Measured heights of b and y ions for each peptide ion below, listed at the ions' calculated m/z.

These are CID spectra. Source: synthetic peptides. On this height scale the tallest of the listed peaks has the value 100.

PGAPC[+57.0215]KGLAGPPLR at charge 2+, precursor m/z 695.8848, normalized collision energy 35
226.119,"4" = b3
288.203,"1" = y2
323.171,"1" = b4
362.229,"1" = y7 2+
385.256,"1" = y3
391.205,"1" = b8 2+
455.234,"4" = b10 2+
482.309,"17" = y4
483.202,"6" = b5
534.803,"7" = y10 2+
539.330,"30" = y5
552.287,"2" = b12 2+
583.329,"100" = y11 2+
608.829,"4" = b13 2+
610.367,"25" = y6
611.297,"20" = b6
618.848,"21" = y12 2+
647.358,"14" = y13 2+
668.318,"12" = b7
723.451,"9" = y7
780.473,"51" = y8
781.403,"14" = b8
852.440,"12" = b9
908.568,"18" = y9
909.461,"14" = b10
1006.514,"2" = b11
1068.598,"6" = y10
1103.567,"1" = b12
1165.651,"22" = y11
1216.651,"5" = b13
1236.688,"1" = y12
1293.710,"1" = y13

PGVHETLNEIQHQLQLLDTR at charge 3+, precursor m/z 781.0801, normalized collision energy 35
254.150,"1" = b3
276.167,"40" = y2
309.184,"1" = y5 2+
311.153,"1" = b6 2+
373.214,"3" = y6 2+
391.194,"9" = y3
391.209,"9" = b4
429.756,"1" = y7 2+
489.238,"6" = b9 2+
493.785,"2" = y8 2+
504.278,"5" = y4
520.251,"7" = b5
545.780,"5" = b10 2+
562.315,"10" = y9 2+
609.809,"3" = b11 2+
617.362,"12" = y5
621.299,"3" = b6
626.344,"3" = y10 2+
678.339,"15" = b12 2+
682.886,"9" = y11 2+
734.383,"9" = b7
742.368,"21" = b13 2+
745.420,"12" = y6
747.407,"6" = y12 2+
798.910,"7" = b14 2+
804.429,"7" = y13 2+
848.426,"9" = b8
858.504,"21" = y7
860.971,"8" = y14 2+
862.939,"20" = b15 2+
911.495,"27" = y15 2+
919.481,"33" = b16 2+
976.016,"31" = y16 2+
976.023,"31" = b17 2+
977.469,"23" = b9
986.563,"12" = y8
1033.537,"100" = b18 2+
1044.545,"20" = y17 2+
1084.061,"2" = b19 2+
1090.553,"9" = b10
1094.079,"4" = y18 2+
1122.590,"3" = y19 2+
1123.622,"12" = y9
1218.611,"10" = b11
1251.680,"4" = y10
1355.670,"2" = b12
1483.729,"1" = b13
1596.813,"1" = b14
1607.850,"1" = y13

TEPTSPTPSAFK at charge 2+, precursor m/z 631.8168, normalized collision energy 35
231.098,"3" = b2
294.181,"1" = y2
328.150,"1" = b3
365.218,"1" = y3
374.205,"1" = y7 2+
417.721,"1" = y8 2+
429.198,"1" = b4
452.250,"1" = y4
516.230,"2" = b5
516.772,"100" = y10 2+
549.303,"1" = y5
581.293,"1" = y11 2+
613.283,"1" = b6
650.351,"1" = y6
714.330,"1" = b7
747.404,"9" = y7
811.383,"1" = b8
834.436,"4" = y8
898.415,"1" = b9
935.483,"1" = y9
969.452,"1" = b10
1032.536,"14" = y10
1116.521,"1" = b11